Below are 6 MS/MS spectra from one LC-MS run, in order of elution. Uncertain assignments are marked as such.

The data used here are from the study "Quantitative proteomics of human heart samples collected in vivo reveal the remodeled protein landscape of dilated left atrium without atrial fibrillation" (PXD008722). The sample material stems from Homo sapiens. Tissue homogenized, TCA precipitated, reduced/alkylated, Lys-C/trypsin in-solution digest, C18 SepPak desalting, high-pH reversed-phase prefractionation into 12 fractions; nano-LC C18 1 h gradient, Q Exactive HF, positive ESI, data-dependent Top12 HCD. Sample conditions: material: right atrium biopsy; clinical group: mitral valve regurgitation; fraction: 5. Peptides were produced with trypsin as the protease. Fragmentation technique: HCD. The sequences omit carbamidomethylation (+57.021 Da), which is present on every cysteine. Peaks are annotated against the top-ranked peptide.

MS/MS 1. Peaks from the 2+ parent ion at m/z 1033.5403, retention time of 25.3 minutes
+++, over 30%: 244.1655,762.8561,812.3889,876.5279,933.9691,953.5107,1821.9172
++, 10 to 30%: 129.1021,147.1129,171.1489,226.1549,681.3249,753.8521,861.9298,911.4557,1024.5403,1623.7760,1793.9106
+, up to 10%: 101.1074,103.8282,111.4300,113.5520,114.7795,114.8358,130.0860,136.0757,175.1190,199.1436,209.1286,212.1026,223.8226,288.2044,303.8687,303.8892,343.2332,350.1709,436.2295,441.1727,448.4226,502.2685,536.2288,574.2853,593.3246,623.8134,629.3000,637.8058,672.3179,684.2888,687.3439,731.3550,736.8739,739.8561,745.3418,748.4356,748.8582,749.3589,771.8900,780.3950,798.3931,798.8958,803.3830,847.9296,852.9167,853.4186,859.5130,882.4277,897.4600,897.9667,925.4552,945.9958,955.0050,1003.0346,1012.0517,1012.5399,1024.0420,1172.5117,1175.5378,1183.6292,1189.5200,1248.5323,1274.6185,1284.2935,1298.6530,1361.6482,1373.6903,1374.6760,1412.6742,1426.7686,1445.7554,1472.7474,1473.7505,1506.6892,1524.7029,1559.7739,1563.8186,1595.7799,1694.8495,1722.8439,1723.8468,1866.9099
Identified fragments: 147.11 -> y1 +K | 244.17 -> y2 +P | 343.23 -> y3 +V | 593.32 -> y5 +SY | 1183.63 -> y10 | 1298.65 -> y11 +D | 1426.77 -> y12 +K | 1866.91 -> y16 | 933.97 -> y16^2 | 199.14 -> b2 +VV | 882.43 -> b8 | 1373.69 -> b12 | 687.34 -> b12^2 | 1472.75 -> b13 +V | 736.87 -> b13^2 | 1559.77 -> b14 +S | 780.40 -> b14^2 | 1722.84 -> b15 +Y | 861.93 -> b15^2 | 1821.92 -> b16 +V | 911.46 -> b16^2 | 129.10 -> y1-H2O | 130.09 -> y1-NH3 | 226.15 -> y2-H2O | 925.46 -> y16-NH3^2 | 771.89 -> b14-NH3^2 | 852.92 -> b15-H2O^2 | 853.42 -> b15-NH3^2 | 171.15 -> a2 | 1694.85 -> a15 | 1793.91 -> a16 | 1024.04 -> p-H2O^2 | 1024.54 -> p-NH3^2 | 212.10 -> int PN | 350.17 -> int VSY | 441.17 -> int PNND | 684.29 -> int PNNDKD | 101.11 -> Imm-K | 136.08 -> Imm-Y | 1473.75 -> b13 isotope | 1723.85 -> b15 isotope
Candidates:
1) VVPNNDKDRTYAVSYVPK at M+1 (prob. 99%)
Calculated mass: 2064.0640 Da | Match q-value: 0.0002 | Organism: Homo sapiens | Neutral mass: 2065.066 Da (M+1 peak)

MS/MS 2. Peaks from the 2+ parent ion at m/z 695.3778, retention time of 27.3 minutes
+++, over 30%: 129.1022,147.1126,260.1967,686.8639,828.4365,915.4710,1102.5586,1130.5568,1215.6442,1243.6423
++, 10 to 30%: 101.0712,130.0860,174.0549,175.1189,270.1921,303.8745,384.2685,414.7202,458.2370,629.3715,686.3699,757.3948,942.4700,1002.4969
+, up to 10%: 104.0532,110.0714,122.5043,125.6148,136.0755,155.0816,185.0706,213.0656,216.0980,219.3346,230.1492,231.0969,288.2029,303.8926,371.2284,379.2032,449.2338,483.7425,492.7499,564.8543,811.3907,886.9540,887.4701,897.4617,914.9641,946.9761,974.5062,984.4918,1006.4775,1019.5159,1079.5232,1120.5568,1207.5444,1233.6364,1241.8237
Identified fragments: 147.11 -> y1 +K | 260.20 -> y2 +L | 1120.56 -> y10 | 1233.64 -> y11 +I | 270.19 -> b2 +RI | 757.39 -> b6 | 379.20 -> b6^2 | 828.44 -> b7 +A | 414.72 -> b7^2 | 915.47 -> b8 +S | 458.24 -> b8^2 | 1002.50 -> b9 +S | 1130.56 -> b10 +Q | 1243.64 -> b11 +L | 129.10 -> y1-H2O | 130.09 -> y1-NH3 | 371.23 -> y3-NH3 | 1006.48 -> y9-NH3 | 1102.56 -> y10-H2O | 1215.64 -> y11-H2O | 897.46 -> b8-H2O | 449.23 -> b8-H2O^2 | 984.49 -> b9-H2O | 492.75 -> b9-H2O^2 | 887.47 -> a8 | 974.51 -> a9 | 686.86 -> p-NH3^2 | 216.10 -> int SQ | 101.07 -> Imm-Q
Candidates:
1) RIPW[+31.9898]TAASSQLK (prob. 85%)
Calculated mass: 1388.7412 Da | Mass error: -0.1 ppm | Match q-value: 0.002 | Organism: Homo sapiens | Neutral mass: 1388.741 Da

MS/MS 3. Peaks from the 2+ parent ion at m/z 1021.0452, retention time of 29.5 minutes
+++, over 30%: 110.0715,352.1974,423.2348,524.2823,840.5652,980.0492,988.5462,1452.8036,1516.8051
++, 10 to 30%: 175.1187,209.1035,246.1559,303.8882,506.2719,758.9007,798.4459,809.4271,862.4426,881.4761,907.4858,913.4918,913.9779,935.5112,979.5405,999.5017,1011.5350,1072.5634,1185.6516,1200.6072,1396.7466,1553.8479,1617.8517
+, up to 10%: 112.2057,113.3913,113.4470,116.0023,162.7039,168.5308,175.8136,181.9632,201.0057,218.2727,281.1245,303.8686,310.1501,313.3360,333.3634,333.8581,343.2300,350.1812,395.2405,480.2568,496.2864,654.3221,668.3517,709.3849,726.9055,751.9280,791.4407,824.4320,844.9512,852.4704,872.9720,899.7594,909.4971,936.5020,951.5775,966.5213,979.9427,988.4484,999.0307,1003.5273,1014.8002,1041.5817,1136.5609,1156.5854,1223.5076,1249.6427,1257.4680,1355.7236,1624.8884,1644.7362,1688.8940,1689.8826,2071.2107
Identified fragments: 175.12 -> y1 +R | 246.16 -> y2 +A | 862.44 -> y8 | 999.50 -> y9 +H | 1136.56 -> y10 +H | 1249.64 -> y11 +L | 1516.81 -> y14 +PGI | 758.90 -> y14^2 | 1617.85 -> y15 +T | 809.43 -> y15^2 | 1688.89 -> y16 +A | 844.95 -> y16^2 | 352.20 -> b3 +TLH | 423.23 -> b4 +A | 524.28 -> b5 +T | 791.44 -> b8 +PGI | 1041.58 -> b10 +LH | 798.45 -> y8-CH4SO | 935.51 -> y9-CH4SO | 1072.56 -> y10-CH4SO | 1185.65 -> y11-CH4SO | 1452.80 -> y14-CH4SO | 726.91 -> y14-CH4SO^2 | 1553.85 -> y15-CH4SO | 1624.89 -> y16-CH4SO | 506.27 -> b5-H2O | 395.24 -> a4 | 496.29 -> a5 | 988.55 -> p-CH4SO^2 | 1011.54 -> p-H2O^2 | 310.15 -> int HAT | 110.07 -> Imm-H
Candidates:
1) TLHATPGILHHGGILM[+15.9949]EAR at M+1 (prob. 99%)
Calculated mass: 2039.0735 Da | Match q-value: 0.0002 | Organism: Homo sapiens | Neutral mass: 2040.076 Da (M+1 peak)

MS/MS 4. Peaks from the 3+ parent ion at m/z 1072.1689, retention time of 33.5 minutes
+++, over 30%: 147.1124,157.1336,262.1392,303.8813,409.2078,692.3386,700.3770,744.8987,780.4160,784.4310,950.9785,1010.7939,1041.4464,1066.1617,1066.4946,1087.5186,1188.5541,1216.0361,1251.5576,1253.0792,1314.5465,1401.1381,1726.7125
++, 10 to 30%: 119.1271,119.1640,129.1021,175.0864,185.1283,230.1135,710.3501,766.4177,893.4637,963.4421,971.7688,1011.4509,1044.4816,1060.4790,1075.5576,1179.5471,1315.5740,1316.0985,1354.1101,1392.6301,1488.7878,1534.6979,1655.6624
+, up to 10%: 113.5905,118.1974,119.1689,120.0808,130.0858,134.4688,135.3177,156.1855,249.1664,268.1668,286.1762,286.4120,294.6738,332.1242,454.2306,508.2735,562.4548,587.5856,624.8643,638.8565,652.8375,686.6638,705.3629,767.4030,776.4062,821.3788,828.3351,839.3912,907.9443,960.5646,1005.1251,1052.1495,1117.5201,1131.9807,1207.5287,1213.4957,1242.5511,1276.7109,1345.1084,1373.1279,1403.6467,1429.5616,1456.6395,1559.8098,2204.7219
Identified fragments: 147.11 -> y1 +K | 262.14 -> y2 +D | 409.21 -> y3 +F | 508.27 -> y4 +V | 710.35 -> y5 +W[+15.9949] | 839.39 -> y6 +E | 1041.45 -> y8 +SD | 1213.50 -> y10 +GD | 1314.55 -> y11 +T | 1429.56 -> y12 +D | 1655.66 -> y14 +PE | 828.34 -> y14^2 | 1726.71 -> y15 +A | 1131.98 -> y20^2 | 1216.04 -> y22^2 +PA | 1251.56 -> y23^2 +A | 1401.14 -> y26^2 +GNK | 1010.79 -> y28^3 +TQ | 185.13 -> b2 +AI | 286.18 -> b3 +T | 784.43 -> b8 | 1276.71 -> b13 | 638.86 -> b13^2 | 1488.79 -> b15 +PD | 744.90 -> b15^2 | 1559.81 -> b16 +A | 780.42 -> b16^2 | 893.46 -> b18^2 +PE | 950.98 -> b19^2 +D | 1087.52 -> b22^2 +TGD | 1188.55 -> b24^2 +SD | 1253.08 -> b25^2 +E | 1354.11 -> b26^2 +W[+15.9949] | 1403.65 -> b27^2 +V | 1534.70 -> b29^2 +FD | 129.10 -> y1-H2O | 130.09 -> y1-NH3 | 692.34 -> y5-H2O | 821.38 -> y6-H2O | 1207.53 -> y22-NH3^2 | 1242.55 -> y23-H2O^2 | 1392.63 -> y26-NH3^2 | 1456.64 -> y27-NH3^2 | 268.17 -> b3-H2O | 454.23 -> b5-NH3 | 766.42 -> b8-H2O | 767.40 -> b8-NH3 | 1179.55 -> b24-H2O^2 | 1345.11 -> b26-H2O^2 | 157.13 -> a2 | 1066.16 -> p-H2O^3 | 1066.49 -> p-NH3^3 | 230.11 -> int TQ | 332.12 -> int EW[+15.9949] | 120.08 -> Imm-F
Candidates:
1) AITQGNKAPARPAPDAPEDTGDSDEW[+15.9949]VFDK (prob. 90%)
Calculated mass: 3213.4851 Da | Mass error: -0.1 ppm | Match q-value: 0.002 | Organism: Homo sapiens | Neutral mass: 3213.485 Da

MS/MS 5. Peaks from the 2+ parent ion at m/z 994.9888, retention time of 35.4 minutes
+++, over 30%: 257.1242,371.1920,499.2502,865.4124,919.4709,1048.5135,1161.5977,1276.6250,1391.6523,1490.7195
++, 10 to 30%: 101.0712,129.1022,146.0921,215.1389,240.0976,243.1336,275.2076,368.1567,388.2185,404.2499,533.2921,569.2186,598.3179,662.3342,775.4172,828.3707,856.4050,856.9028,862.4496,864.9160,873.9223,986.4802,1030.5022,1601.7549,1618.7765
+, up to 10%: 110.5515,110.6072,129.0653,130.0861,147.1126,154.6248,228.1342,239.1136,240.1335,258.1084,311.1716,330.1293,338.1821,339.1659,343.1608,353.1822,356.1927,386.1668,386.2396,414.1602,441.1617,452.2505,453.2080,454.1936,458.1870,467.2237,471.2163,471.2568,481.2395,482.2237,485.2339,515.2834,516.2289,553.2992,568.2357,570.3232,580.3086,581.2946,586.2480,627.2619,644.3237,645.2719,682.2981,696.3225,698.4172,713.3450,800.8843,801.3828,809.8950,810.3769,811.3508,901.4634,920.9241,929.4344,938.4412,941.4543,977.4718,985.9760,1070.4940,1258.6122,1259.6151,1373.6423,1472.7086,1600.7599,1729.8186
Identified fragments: 147.11 -> y1 +K | 275.21 -> y2 +K | 404.25 -> y3 +E | 533.29 -> y4 +Q[+0.9840] | 662.33 -> y5 +E | 775.42 -> y6 +L | 862.45 -> y7 +S | 919.47 -> y8 +G | 1048.51 -> y9 +E | 1161.60 -> y10 +L | 1276.63 -> y11 +D | 1391.65 -> y12 +D | 696.32 -> y12^2 | 1490.72 -> y13 +V | 1618.78 -> y14 +Q | 809.90 -> y14^2 | 873.92 -> y15^2 +Q | 938.44 -> y16^2 +E | 243.13 -> b2 +LE | 371.19 -> b3 +Q | 499.25 -> b4 +Q | 598.32 -> b5 +V | 713.35 -> b6 +D | 828.37 -> b7 +D | 941.45 -> b8 +L | 1070.49 -> b9 +E | 129.10 -> y1-H2O | 130.09 -> y1-NH3 | 386.24 -> y3-H2O | 515.28 -> y4-H2O | 644.32 -> y5-H2O | 901.46 -> y8-H2O | 1030.50 -> y9-H2O | 1258.61 -> y11-H2O | 1373.64 -> y12-H2O | 1472.71 -> y13-H2O | 1600.76 -> y14-H2O | 1601.75 -> y14-NH3 | 800.88 -> y14-H2O^2 | 801.38 -> y14-NH3^2 | 1729.82 -> y15-NH3 | 864.92 -> y15-H2O^2 | 865.41 -> y15-NH3^2 | 929.43 -> y16-H2O^2 | 353.18 -> b3-H2O | 481.24 -> b4-H2O | 482.22 -> b4-NH3 | 580.31 -> b5-H2O | 811.35 -> b7-NH3 | 215.14 -> a2 | 471.26 -> a4 | 570.32 -> a5 | 985.98 -> p-H2O^2 | 986.48 -> p-NH3^2 | 228.13 -> int QV | 240.10 -> int EQ-H2O | 257.12 -> int QQ | 258.11 -> int EQ | 330.13 -> int VDD | 343.16 -> int QVD | 356.19 -> int QQV | 368.16 -> int EQQ-H2O | 386.17 -> int EQQ | 458.19 -> int QVDD | 471.22 -> int QQVD | 485.23 -> int EQQV | 516.23 -> int EQ[+0.9840]EK | 101.07 -> Imm-Q | 1259.62 -> y11-H2O isotope
Candidates:
1) LEQQVDDLEGSLEQ[+0.9840]EKK (prob. 99%)
Calculated mass: 1987.9586 Da | Mass error: +2.2 ppm | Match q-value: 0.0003 | Neutral mass: 1987.963 Da

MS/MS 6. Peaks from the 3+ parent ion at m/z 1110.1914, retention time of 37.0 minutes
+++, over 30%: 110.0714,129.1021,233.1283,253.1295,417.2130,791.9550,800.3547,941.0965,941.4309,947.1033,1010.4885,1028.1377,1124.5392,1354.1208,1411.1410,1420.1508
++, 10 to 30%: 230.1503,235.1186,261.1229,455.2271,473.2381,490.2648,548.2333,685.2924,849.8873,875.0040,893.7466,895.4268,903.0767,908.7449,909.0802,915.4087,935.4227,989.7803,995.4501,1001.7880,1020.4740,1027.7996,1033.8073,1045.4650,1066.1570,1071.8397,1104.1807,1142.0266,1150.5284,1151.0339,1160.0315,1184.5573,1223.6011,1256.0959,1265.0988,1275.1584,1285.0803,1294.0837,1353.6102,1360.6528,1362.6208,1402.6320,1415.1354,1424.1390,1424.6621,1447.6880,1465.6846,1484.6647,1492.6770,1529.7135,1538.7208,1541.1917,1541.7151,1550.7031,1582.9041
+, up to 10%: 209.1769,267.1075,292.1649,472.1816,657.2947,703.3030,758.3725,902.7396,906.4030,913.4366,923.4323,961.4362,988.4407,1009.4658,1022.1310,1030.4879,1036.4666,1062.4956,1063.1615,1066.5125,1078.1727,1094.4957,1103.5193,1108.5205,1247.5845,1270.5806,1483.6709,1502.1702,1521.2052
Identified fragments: 253.13 -> y2 +HP | 703.30 -> y6 | 800.35 -> y7 +P | 913.44 -> y8 +L | 1010.49 -> y9 +P | 1124.54 -> y10 +N | 1223.60 -> y11 +V | 1360.65 -> y12 +H | 1447.69 -> y13 +S | 849.89 -> y15^2 +HN | 923.43 -> y16^2 +F | 1030.49 -> y18^2 +TL | 1184.56 -> y21^2 +GNH | 1270.58 -> y23^2 +GD | 1420.15 -> y25^2 +PW[+15.9949] | 1033.81 -> y27^3 +PY | 230.15 -> b2 +TK | 490.26 -> b4 +PY | 961.44 -> b8 | 1483.67 -> b13 | 941.43 -> b16^2 +FHN | 1160.03 -> b20^2 | 1265.10 -> b22^2 +PL | 1538.72 -> b27^2 | 235.12 -> y2-H2O | 685.29 -> y6-H2O | 895.43 -> y8-H2O | 1362.62 -> y24-H2O^2 | 1411.14 -> y25-H2O^2 | 1492.68 -> y26-H2O^2 | 1541.19 -> y27-H2O^2 | 473.24 -> b4-NH3 | 1465.68 -> b13-H2O | 1094.50 -> b19-NH3^2 | 1151.03 -> b20-H2O^2 | 1256.10 -> b22-H2O^2 | 1529.71 -> b27-H2O^2 | 1104.18 -> p-H2O^3 | 233.13 -> int PY-CO | 261.12 -> int PY | 267.11 -> int EH | 472.18 -> int PW[+15.9949]GD | 548.23 -> int PTGYE | 110.07 -> Imm-H
Candidates:
1) TKPYPW[+15.9949]GDGNHTLFHNSHVNPLPTGYEHP (prob. 65%)
2) TKPYP[+15.9949]WGDGNHTLFHNSHVNPLPTGYEHP (prob. 10%)
Neutral mass: 3327.552 Da